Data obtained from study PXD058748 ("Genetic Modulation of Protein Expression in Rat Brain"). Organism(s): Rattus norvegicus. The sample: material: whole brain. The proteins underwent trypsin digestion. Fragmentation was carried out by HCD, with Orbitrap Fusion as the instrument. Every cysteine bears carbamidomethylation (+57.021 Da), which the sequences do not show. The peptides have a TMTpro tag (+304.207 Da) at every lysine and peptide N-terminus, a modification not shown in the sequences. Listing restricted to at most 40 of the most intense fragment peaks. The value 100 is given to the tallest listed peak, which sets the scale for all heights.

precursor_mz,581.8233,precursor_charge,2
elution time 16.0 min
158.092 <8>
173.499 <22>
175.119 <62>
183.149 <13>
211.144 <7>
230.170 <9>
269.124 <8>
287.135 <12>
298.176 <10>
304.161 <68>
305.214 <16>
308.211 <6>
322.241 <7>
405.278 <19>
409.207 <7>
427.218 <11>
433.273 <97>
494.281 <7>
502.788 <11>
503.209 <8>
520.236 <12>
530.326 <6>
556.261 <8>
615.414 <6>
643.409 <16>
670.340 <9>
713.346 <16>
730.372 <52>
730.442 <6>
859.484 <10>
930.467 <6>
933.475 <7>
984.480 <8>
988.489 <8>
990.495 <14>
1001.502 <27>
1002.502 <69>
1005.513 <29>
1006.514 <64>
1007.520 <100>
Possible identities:
1. QLPDTER - 45%
2. QPLDTER - 35%
The peaks leave doubt about the order of one residue pair.
Precursor neutral mass: 1161.632 Da
Ions assigned (top candidate): y1-NH3 = 158.092 | y1 = 175.119 | internal-LP-CO = 183.149 | internal-LP = 211.144 | y2-NH3 = 287.135 | y2 = 304.161 | tag ion = 305.214 | a1 = 405.278 | internal-LPDT = 427.218 | b1 = 433.273 | y4-NH3 = 503.209 | y4 = 520.236 | a3 = 615.414 | b3 = 643.409 | y6-NH3 = 713.346 | y6 = 730.372 | b5 = 859.484